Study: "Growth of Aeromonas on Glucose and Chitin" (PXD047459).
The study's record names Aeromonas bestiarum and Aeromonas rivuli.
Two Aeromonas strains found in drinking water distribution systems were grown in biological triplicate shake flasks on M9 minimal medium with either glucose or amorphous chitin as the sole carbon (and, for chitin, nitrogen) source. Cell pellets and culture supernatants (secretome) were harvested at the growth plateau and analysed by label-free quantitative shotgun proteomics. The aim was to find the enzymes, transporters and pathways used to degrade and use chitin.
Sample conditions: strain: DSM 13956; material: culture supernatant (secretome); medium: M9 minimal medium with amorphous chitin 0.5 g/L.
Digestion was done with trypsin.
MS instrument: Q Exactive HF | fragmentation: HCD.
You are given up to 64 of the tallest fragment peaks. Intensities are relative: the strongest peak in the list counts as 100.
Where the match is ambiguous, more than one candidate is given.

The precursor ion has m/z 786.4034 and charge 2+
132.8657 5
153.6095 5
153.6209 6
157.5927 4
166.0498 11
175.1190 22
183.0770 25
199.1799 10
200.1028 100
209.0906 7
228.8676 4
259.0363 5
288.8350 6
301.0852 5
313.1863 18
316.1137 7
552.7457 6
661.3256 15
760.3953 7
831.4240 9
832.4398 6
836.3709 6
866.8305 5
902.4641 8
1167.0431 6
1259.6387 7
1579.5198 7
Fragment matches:
175.1190 y1
661.3256 y6
760.3953 y7
831.4240 y8
902.4641 y9
200.1028 b2
313.1863 b3
183.0770 b2-NH3
316.1137 DEA internal
Match: AQIIDEAAVGAQTER, confident, 99%
Modifications: none
Matched intensity: 65%
Bond coverage: 7 of 14
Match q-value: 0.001
From protein: ATP synthase subunit b (atpF, A0AAP4JES9)
Neutral mass: 1570.792 Da
Residues whose order the peaks leave open: A1-Q2, I4-E6, G10-E14